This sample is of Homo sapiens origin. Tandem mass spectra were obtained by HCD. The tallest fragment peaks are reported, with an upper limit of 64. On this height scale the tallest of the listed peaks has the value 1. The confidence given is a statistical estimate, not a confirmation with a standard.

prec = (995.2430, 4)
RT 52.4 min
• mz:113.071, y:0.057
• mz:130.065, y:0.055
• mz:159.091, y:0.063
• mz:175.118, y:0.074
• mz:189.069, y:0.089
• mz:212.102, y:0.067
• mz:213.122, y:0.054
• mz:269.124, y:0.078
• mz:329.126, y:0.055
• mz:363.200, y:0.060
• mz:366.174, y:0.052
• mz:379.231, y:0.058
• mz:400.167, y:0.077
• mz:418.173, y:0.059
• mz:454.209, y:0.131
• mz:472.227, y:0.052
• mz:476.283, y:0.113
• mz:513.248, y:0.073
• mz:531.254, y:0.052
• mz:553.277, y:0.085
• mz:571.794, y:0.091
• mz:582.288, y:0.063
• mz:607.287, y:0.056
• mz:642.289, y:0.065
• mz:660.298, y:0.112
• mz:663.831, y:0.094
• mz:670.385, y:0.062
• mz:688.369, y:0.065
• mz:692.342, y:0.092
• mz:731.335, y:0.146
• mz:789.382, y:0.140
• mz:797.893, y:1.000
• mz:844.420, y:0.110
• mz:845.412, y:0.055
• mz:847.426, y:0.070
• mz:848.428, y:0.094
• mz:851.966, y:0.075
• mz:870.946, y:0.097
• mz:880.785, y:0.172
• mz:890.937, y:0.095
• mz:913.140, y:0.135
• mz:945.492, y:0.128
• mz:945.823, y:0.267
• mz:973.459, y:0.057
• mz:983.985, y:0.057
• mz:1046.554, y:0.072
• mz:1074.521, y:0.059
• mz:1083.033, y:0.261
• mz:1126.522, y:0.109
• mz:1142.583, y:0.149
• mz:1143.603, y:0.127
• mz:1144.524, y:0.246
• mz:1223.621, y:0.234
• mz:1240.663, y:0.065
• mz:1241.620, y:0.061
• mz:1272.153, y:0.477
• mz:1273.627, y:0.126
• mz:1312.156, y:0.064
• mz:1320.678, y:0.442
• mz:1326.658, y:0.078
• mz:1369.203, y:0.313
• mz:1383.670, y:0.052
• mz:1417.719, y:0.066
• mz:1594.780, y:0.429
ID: GMASALEALEGGGPPPPPALPTWSVPNGPSPEEVEQQKR (very strong, 99%)
Modified residues: none
Formula: C175H273N47O57S
Calculated monoisotopic mass: 3976.9629 Da
Mass error: -5.0 ppm
Matched intensity: 84%
Cleavages seen: 22 of 38
From protein: Vasodilator-stimulated phosphoprotein (VASP, P50552)
Precursor neutral mass: 3976.943 Da
Residues the ladder does not order: G1-M2, A3-A5, P18-L20, P21-T22, P26-N27, P29-S30, P31-V34, E35-K38
Fragment ions:
797.893: y(14)++
1272.153: y(23)++
1320.678: y(24)++
1594.780: y(14)+
1369.203: y(25)++
945.823: y(26)+++ isotope
1083.033: y(19)++
1144.524: b(13)+
1223.621: y(22)++
880.785: y(24)+++
1142.583: y(9)+
731.335: b(8)+
789.382: y(14)-NH3++
913.140: y(25)+++
945.492: y(26)+++
476.283: int PPPAL
660.298: b(7)+
844.420: b(9)+
1126.522: b(13)-H2O+
890.937: y(16)++
663.831: y(11)++
848.428: y(23)+++
692.342: y(12)++
571.794: y(9)++
189.069: b(2)+
1326.658: y(11)+
269.124: int PNG
400.167: b(5)-H2O+
175.118: y(1)+
513.248: b(6)-H2O+
847.426: y(15)++
212.102: int PN
1417.719: y(26)++
688.369: y(5)+
642.289: b(7)-H2O+
1312.156: y(24)-NH3++
159.091: W immonium
363.200: int PPPA
418.173: b(5)+
1074.521: y(19)-NH3++
379.231: int PPAL
973.459: b(10)+
983.985: y(17)++
329.126: b(4)-H2O+
366.174: int PNGP
1383.670: y(12)+
531.254: b(6)+